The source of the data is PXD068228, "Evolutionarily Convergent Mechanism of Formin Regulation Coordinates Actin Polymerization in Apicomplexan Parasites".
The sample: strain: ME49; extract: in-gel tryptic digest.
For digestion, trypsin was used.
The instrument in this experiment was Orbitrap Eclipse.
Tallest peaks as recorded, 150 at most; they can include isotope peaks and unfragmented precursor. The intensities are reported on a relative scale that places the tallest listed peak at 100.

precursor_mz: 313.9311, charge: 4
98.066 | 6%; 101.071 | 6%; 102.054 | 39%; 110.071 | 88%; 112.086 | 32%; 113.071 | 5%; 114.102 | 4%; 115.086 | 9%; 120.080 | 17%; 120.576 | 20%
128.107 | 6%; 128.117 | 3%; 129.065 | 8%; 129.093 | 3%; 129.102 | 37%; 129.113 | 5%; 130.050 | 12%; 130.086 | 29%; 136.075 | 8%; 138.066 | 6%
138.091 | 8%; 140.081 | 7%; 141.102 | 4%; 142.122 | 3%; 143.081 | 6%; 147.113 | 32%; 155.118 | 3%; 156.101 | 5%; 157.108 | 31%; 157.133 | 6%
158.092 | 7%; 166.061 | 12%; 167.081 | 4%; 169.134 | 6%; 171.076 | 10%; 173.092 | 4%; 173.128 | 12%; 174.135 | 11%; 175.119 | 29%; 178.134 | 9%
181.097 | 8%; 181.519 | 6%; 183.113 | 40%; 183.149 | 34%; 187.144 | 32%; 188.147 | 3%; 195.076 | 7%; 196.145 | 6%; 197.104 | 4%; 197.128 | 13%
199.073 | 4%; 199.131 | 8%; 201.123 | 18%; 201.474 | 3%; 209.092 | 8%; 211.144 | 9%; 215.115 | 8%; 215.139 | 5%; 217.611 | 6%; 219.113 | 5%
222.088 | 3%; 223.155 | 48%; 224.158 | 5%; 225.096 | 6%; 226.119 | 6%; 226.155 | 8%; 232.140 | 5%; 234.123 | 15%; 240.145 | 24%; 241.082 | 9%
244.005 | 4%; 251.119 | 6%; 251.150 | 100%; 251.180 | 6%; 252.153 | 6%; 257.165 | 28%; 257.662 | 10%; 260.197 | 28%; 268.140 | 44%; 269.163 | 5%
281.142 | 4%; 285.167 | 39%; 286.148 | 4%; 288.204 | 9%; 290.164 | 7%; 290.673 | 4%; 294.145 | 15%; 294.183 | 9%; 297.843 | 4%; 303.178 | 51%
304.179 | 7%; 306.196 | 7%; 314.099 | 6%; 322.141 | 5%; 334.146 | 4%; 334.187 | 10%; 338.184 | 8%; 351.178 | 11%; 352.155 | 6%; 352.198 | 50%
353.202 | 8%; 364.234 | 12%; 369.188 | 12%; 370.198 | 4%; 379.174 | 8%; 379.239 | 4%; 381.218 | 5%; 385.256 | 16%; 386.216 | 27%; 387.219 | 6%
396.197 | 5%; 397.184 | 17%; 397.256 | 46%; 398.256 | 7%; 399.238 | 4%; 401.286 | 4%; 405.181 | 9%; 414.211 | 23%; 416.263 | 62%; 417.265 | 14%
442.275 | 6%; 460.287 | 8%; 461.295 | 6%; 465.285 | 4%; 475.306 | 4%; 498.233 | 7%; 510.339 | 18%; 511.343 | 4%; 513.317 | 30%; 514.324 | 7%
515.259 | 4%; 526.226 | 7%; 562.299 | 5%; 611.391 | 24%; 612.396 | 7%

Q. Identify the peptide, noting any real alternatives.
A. RQEEVTLHLK (confidence 0.99)

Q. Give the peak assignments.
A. [(101.071, "imm(Q)"), (102.054, "imm(E)"), (110.071, "imm(H)"), (112.086, "imm(R-NH3)"), (129.102, "y1-H2O+"), (129.113, "a1+"), (130.086, "y1-NH3+"), (147.113, "y1+"), (199.131, "y3++"), (260.197, "y2+"), (268.140, "b2-NH3+"), (285.167, "b2+"), (306.196, "y5++"), (334.187, "internal-TLH-H2O"), (352.198, "internal-TLH"), (353.202, "internal-TLH M+1"), (364.234, "internal-LHL"), (386.216, "a3+"), (387.219, "a3+ M+1"), (396.197, "b3-H2O+"), (397.184, "b3-NH3+"), (397.256, "y3+"), (398.256, "y3+ M+1"), (414.211, "b3+"), (465.285, "internal-TLHL"), (510.339, "y4+"), (511.343, "y4+ M+1"), (526.226, "b4-NH3+"), (611.391, "y5+"), (612.396, "y5+ M+1")]

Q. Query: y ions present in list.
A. y1, y2, y3, y4 and y5.